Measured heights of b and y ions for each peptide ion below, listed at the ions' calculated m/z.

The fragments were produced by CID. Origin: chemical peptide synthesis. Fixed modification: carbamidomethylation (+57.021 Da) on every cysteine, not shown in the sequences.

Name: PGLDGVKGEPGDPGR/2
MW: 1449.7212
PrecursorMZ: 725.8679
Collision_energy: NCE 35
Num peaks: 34
232.140 4 y2
268.166 15 b3
329.193 869 y3
334.192 1 b7(2+)
364.172 2 y7(2+)
383.193 110 b4
427.224 4 b9(2+)
440.214 10 b5
444.220 3 y4
456.730 3 y9(2+)
501.242 8 y5
504.261 2 b11(2+)
506.265 1 y10(2+)
534.775 19 y11(2+)
539.282 51 b6
592.289 9 y12(2+)
598.294 194 y6
610.301 5 b13(2+)
648.831 11 y13(2+)
667.377 100 b7
677.341 15 y14(2+)
784.358 148 y8
853.441 183 b9
912.453 100 y9
950.494 5 b10
1007.516 9 b11
1011.522 11 y10
1068.543 117 y11
1122.543 999 b12
1183.570 6 y12
1219.595 2 b13
1276.617 6 b14
1296.654 1 y13
1353.676 1 y14

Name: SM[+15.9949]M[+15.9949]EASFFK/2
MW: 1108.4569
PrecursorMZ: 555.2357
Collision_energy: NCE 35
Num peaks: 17
235.075 205 b2
294.181 138 y2
300.163 25 y5(2+)
382.110 53 b3
438.202 65 y7(2+)
441.250 132 y3
511.153 77 b4
511.720 250 y8(2+)
528.282 297 y4
582.190 84 b5
599.319 245 y5
669.222 43 b6
728.361 298 y6
816.290 58 b7
875.397 999 y7
963.359 84 b8
1022.432 2 y8

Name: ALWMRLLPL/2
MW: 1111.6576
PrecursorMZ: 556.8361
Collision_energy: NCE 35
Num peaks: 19
185.128 7 b2
229.155 644 y2
329.678 3 b5(2+)
342.239 28 y3
371.208 12 b3
371.736 3 y6(2+)
442.762 47 b7(2+)
455.323 11 y4
464.775 83 y7(2+)
491.289 86 b8(2+)
502.248 3 b4
521.318 15 y8(2+)
611.424 12 y5
658.349 9 b5
742.464 10 y6
771.433 40 b6
884.518 999 b7
928.544 29 y7
981.570 1 b8

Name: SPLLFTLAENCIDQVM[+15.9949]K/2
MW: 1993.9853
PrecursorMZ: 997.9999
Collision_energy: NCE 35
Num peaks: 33
294.148 80 y2
298.176 40 b3
393.217 177 y3
411.260 93 b4
512.234 7 y8(2+)
521.275 162 y4
558.329 142 b5
612.273 7 y10(2+)
636.302 407 y5
659.376 109 b6
719.339 15 y12(2+)
749.386 124 y6
772.460 223 b7
792.873 22 y13(2+)
843.497 203 b8
909.417 266 y7
954.484 185 y16(2+)
972.540 326 b9
1023.460 571 y8
1086.583 113 b10
1152.502 648 y9
1223.539 999 y10
1246.614 78 b11
1336.624 271 y11
1359.698 186 b12
1437.671 311 y12
1474.725 164 b13
1584.740 226 y13
1602.783 136 b14
1697.824 21 y14
1701.852 166 b15
1810.908 6 y15
1848.887 61 b16

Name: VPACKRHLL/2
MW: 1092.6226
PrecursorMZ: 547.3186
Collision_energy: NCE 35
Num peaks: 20
197.128 19 b2
245.186 13 y2
268.166 10 b3
333.724 2 y5(2+)
382.245 36 y3
413.739 61 y6(2+)
425.229 63 b7(2+)
428.196 22 b4
449.258 144 y7(2+)
481.771 487 b8(2+)
497.784 999 y8(2+)
538.346 334 y4
556.291 13 b5
666.441 42 y5
712.392 27 b6
826.472 80 y6
849.451 24 b7
897.509 89 y7
962.535 2 b8
994.561 14 y8

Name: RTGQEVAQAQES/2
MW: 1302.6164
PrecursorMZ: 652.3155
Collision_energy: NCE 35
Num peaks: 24
235.092 102 y2
258.156 57 b2
315.178 7 b3
336.177 4 b6(2+)
363.151 160 y3
371.696 22 b7(2+)
434.188 266 y4
435.725 60 b8(2+)
443.236 70 b4
535.273 226 b10(2+)
562.247 268 y5
572.279 180 b5
633.284 413 y6
671.347 800 b6
732.352 85 y7
742.384 574 b7
861.395 43 y8
870.443 999 b8
941.480 623 b9
989.453 3 y9
1046.475 18 y10
1069.538 685 b10
1147.523 1 y11
1198.581 1 b11

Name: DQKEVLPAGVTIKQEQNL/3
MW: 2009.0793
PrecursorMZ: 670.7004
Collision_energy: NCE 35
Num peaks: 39
244.093 55 b2
246.145 95 y2
251.119 51 b4(2+)
357.195 40 b6(2+)
372.188 31 b3
374.203 102 y3
380.203 20 y6(2+)
436.745 30 y7(2+)
441.240 105 b8(2+)
487.269 152 y8(2+)
501.230 69 b4
503.246 42 y4
519.285 272 b10(2+)
565.314 134 y10(2+)
569.809 249 b11(2+)
600.299 146 b5
631.305 148 y5
649.359 399 y12(2+)
690.398 67 b13(2+)
713.383 295 b6
754.428 157 b14(2+)
755.435 105 y14(2+)
759.400 265 y6
810.436 90 b7
818.949 543 b15(2+)
819.957 133 y15(2+)
872.484 145 y7
881.473 52 b8
882.978 999 b16(2+)
884.004 447 y16(2+)
938.494 81 b9
940.000 315 b17(2+)
973.531 154 y8
1037.563 101 b10
1072.600 33 y9
1129.621 33 y10
1138.610 10 b11
1251.694 7 b12
1379.789 5 b13